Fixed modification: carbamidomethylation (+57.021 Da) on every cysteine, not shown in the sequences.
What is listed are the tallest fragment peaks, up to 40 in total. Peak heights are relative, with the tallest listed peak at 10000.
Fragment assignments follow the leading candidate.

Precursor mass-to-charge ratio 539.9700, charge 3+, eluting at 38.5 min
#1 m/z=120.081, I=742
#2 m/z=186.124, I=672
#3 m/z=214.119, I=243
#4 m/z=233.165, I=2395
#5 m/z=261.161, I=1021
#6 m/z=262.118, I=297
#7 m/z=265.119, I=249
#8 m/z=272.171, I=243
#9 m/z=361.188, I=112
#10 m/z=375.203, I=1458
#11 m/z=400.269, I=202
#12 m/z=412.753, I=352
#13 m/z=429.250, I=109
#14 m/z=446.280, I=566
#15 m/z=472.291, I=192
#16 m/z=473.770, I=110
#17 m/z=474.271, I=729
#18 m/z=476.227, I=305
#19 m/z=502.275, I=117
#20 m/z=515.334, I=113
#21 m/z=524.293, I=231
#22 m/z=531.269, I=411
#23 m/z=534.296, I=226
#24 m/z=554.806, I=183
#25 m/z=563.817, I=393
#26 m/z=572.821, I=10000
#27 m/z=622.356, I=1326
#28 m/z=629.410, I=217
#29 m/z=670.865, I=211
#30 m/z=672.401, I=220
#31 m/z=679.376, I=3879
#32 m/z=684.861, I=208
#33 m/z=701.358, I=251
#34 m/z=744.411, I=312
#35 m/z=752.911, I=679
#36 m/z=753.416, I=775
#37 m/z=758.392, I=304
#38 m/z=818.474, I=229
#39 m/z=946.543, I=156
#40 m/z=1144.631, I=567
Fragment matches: 272.171 = y2, 400.269 = y3, 629.410 = y5, 946.543 = y8, 473.770 = y8^2+, 524.293 = y9^2+, 1144.631 = y10, 572.821 = y10^2+, 622.356 = y11^2+, 679.376 = y12^2+, 752.911 = y13^2+, 502.275 = y13^3+, 261.161 = b2, 375.203 = b3, 474.271 = b4, 563.817 = y10-H2O^2+, 670.865 = y12-NH3^2+, 233.165 = a2, 446.280 = a4, 534.296 = parent-NH3^3+, 186.124 = int NV-CO, 214.119 = int NV, 262.118 = int FN, 361.188 = int FNV, 120.081 = immonium F, 753.416 = y13^2+ 13C
Best hit: LFNVPTTTDTKKPR
Conf.: 99%
Bond coverage: 9 of 13
Source protein: Transmembrane emp24 domain-containing protein 6 (TMED6, Q8WW62)
Precursor neutral mass: 1616.888 Da
Order taken from the database: T7-D9, T10-K11, P13-R14

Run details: Sample from Homo sapiens. Proteolysis: trypsin. Fragmentation mode: HCD.